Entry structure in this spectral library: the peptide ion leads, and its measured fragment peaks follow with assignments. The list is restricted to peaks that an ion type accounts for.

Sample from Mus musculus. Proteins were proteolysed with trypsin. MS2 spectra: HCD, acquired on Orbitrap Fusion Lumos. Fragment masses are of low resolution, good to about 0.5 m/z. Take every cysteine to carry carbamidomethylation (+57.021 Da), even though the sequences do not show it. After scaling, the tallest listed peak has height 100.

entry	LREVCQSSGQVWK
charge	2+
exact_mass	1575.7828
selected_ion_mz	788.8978
m/z	I %	Ion
129.15	49	y1-H2O
147.11	51	y1
159.07	67	immonium W
315.28	11	y2-H2O
316.12	18	y2-NH3
333.15	100	y2
371.13	17	a3
432.22	25	y3
470.22	11	a4
498.25	13	b4
573.45	35	b10++
622.95	18	b11++
779.74	14	p-H2O++
786.38	15	b6
791.26	12	y7
873.39	11	b7
1244.57	24	b11
1245.57	10	b11 isotope
Confidence: good

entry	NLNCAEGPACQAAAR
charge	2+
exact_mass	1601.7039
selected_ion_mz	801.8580
m/z	I %	Ion
175.15	14	y1
200.18	35	a2
228.13	34	b2
317.19	18	y3
325.18	13	b3-NH3
342.14	12	b3
388.15	11	y4
498.26	7	y5-H2O
502.12	9	b4
516.26	7	y5
676.27	15	y6
677.41	7	y6 isotope
844.36	46	y8
845.36	20	y8 isotope
901.33	100	y9
902.36	48	y9 isotope
1030.44	15	y10
1031.38	11	y10 isotope
Confidence: firm

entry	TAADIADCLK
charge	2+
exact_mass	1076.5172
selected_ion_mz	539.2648
m/z	I %	Ion
129.11	11	y1-H2O
145.05	72	a2
147.18	13	y1
173.14	82	b2
244.14	12	b3
260.13	5	y2
341.17	6	b4-H2O
359.12	18	b4
420.19	13	y3
454.23	5	b5-H2O
472.26	4	b5
535.25	14	y4
606.25	63	y5
607.21	19	y5 isotope
719.28	32	y6
720.28	14	y6 isotope
834.33	53	y7
835.30	24	y7 isotope
905.38	100	y8
906.42	54	y8 isotope
976.32	9	y9
977.40	5	y9 isotope
Confidence: firm